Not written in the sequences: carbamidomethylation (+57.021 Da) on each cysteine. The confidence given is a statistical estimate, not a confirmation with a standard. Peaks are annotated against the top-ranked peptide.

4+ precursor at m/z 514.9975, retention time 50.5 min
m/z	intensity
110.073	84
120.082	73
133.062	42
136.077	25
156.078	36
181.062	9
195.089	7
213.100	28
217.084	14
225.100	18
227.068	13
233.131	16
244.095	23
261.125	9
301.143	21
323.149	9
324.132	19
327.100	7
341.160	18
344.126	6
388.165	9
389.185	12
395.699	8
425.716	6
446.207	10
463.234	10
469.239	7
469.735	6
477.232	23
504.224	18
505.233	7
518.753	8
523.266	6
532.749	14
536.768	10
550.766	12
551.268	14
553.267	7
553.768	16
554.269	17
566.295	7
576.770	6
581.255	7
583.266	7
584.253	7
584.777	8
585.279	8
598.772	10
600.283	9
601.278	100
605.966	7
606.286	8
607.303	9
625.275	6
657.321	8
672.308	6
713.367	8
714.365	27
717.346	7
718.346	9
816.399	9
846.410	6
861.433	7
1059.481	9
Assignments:
H immonium 110.07
F immonium 120.08
Y immonium 136.08
y(1) 156.08
y(2)-H2O 195.09
y(2) 213.10
int SH 225.10
b(2)-NH3 227.07
int PY-CO 233.13
b(2) 244.10
int PY 261.13
y(5) 2+ 301.14
y(3)-H2O 323.15
y(3)-NH3 324.13
y(3) 341.16
int YSH 388.17
int PYQ 389.19
int PYQG 446.21
y(4) 504.22
y(5)-NH3 584.25
b(10) 2+ 598.77
y(5) 601.28
y(11) 2+ 657.32
b(11) 2+ 672.31
y(6) 714.37
y(7) 861.43
b(9) 1059.48
Best hit: DQYSHLLSDHFLPYQGH, 99%
Mods: none | Molecular formula: C94H129N25O28 | Mass error: +8.3 ppm | Intensity explained: 63% | Backbone bonds with an ion: 10 of 16 | Measured neutral mass: 2055.961 Da

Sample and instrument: Sample source (organism): Homo sapiens. Dissociation method: HCD.